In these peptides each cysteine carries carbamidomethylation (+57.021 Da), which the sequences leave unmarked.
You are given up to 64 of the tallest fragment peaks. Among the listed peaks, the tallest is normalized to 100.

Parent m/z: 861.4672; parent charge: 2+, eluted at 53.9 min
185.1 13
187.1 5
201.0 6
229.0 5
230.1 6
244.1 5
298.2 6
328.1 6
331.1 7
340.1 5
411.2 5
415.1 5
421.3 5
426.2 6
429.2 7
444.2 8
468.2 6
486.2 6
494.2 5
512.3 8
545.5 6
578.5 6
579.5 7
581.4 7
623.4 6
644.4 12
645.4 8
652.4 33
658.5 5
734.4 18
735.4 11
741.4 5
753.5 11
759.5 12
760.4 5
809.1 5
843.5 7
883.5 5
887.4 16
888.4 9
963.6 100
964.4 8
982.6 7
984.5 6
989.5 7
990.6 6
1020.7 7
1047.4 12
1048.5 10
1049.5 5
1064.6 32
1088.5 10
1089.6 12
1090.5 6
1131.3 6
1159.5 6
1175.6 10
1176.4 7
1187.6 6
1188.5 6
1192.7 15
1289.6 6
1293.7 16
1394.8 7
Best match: LDVTTQTPLTPEQLR[Label:13C(6)15N(4)] (99%)
Chemical formula: C68[13C]6H126N16[15N]4O26; Matched intensity: 51%; Cleavages seen: 11 of 14; From protein: Alanine--tRNA ligase, mitochondrial (AARS2, Q5JTZ9); Residues: 664-678; Taxon: Homo sapiens; Neutral mass: 1720.920 Da
Labelled peaks:
| m/z | ion |
|---|---|
| 185.1 | y1 |
| 298.2 | y2 |
| 426.2 | y3 |
| 652.4 | y5 |
| 753.5 | y6 |
| 963.6 | y8 |
| 1064.6 | y9 |
| 1192.7 | y10 |
| 1293.7 | y11 |
| 1394.8 | y12 |
| 229.0 | b2 |
| 328.1 | b3 |
| 429.2 | b4 |
| 658.5 | b6 |
| 759.5 | b7 |
| 1175.6 | y10-NH3 |
| 411.2 | b4-H2O |
| 512.3 | b5-H2O |
| 741.4 | b7-H2O |
| 760.4 | b7 iso1 |
| 964.4 | y8 iso1 |
| 1176.4 | y10-NH3 iso1 |

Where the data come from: Sample from Homo sapiens. Sample conditions: strain: HEK293 Flp-In T-REx; material: whole cell lysate; medium: SILAC DMEM high glucose with 10% dialyzed FBS; time: 72 h after siRNA transfection; silac mix: TRABD siRNA versus non-targeting siRNA. Proteins were proteolysed with trypsin. Which instrument and fragmentation? Orbitrap Ascend and HCD. Low-resolution MS/MS; allow 0.5 m/z on fragment masses.